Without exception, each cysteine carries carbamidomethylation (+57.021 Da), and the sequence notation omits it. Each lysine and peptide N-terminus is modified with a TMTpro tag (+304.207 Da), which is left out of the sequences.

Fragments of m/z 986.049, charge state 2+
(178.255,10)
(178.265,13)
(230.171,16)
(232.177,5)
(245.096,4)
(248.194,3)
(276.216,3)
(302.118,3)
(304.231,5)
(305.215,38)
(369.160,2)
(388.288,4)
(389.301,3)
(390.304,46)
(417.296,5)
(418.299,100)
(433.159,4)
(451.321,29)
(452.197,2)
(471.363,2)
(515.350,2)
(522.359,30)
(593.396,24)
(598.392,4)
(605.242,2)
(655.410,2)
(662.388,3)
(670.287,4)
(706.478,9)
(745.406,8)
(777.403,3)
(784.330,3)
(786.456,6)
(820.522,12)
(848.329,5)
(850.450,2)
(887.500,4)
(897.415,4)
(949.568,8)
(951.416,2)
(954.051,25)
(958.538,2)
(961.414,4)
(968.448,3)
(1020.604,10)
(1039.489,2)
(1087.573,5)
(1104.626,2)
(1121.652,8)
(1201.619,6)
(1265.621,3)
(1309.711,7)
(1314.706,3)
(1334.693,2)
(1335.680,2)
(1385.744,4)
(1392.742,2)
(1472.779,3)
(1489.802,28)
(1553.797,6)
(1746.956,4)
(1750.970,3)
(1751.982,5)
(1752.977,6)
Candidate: LPM[Oxidation]GMTAENLAAK
Probability: 99%
PTMs: oxidation on M3
Molecular formula: C73[13C]14H149N17[15N]4O25S2
Intensity explained: 78%
Bonds covered: 11 of 12
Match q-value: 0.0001
Taxon: Mus musculus
Precursor neutral mass: 1970.083 Da
Interpreted peaks:
(178.255,10) = ?
(178.265,13) = ?
(230.171,16) = ?
(232.177,5) = ?
(245.096,4) = int. PM[Oxidation]
(248.194,3) = ?
(276.216,3) = ?
(302.118,3) = int. PM[Oxidation]G
(304.231,5) = ?
(305.215,38) = whole tag
(369.160,2) = ?
(388.288,4) = ?
(389.301,3) = ?
(390.304,46) = a1
(417.296,5) = ?
(418.299,100) = b1
(433.159,4) = int. PM[Oxidation]GM
(451.321,29) = y1
(452.197,2) = ?
(471.363,2) = ?
(515.350,2) = b2
(522.359,30) = y2
(593.396,24) = y3
(598.392,4) = b3-CH4SO
(605.242,2) = int. PM[Oxidation]GMTA
(655.410,2) = b4-CH4SO
(662.388,3) = b3
(670.287,4) = ?
(706.478,9) = y4
(745.406,8) = y12-CH4SO 2+
(777.403,3) = y12 2+
(784.330,3) = ?
(786.456,6) = b5-CH4SO
(820.522,12) = y5
(848.329,5) = ?
(850.450,2) = b5
(887.500,4) = b6-CH4SO
(897.415,4) = ?
(949.568,8) = y6
(951.416,2) = ?
(954.051,25) = precursor-CH4SO 2+
(958.538,2) = b7-CH4SO
(961.414,4) = ?
(968.448,3) = ?
(1020.604,10) = y7
(1039.489,2) = ?
(1087.573,5) = b8-CH4SO
(1104.626,2) = y8-NH3
(1121.652,8) = y8
(1201.619,6) = b9-CH4SO
(1265.621,3) = b9
(1309.711,7) = y10
(1314.706,3) = b10-CH4SO
(1334.693,2) = ?
(1335.680,2) = ?
(1385.744,4) = b11-CH4SO
(1392.742,2) = y11-CH4SO
(1472.779,3) = ?
(1489.802,28) = y12-CH4SO
(1553.797,6) = y12
(1746.956,4) = ?
(1750.970,3) = ?
(1751.982,5) = ?
(1752.977,6) = ?

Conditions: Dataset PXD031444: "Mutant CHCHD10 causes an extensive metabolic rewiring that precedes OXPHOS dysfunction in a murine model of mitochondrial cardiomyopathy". Sample species: Mus musculus. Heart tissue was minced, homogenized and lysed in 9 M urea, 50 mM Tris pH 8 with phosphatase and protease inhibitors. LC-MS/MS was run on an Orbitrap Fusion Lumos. Recorded for this sample: material: heart. The digest was prepared with trypsin. The peptide ions were fragmented by HCD; the mass spectrometer was Orbitrap Fusion Lumos.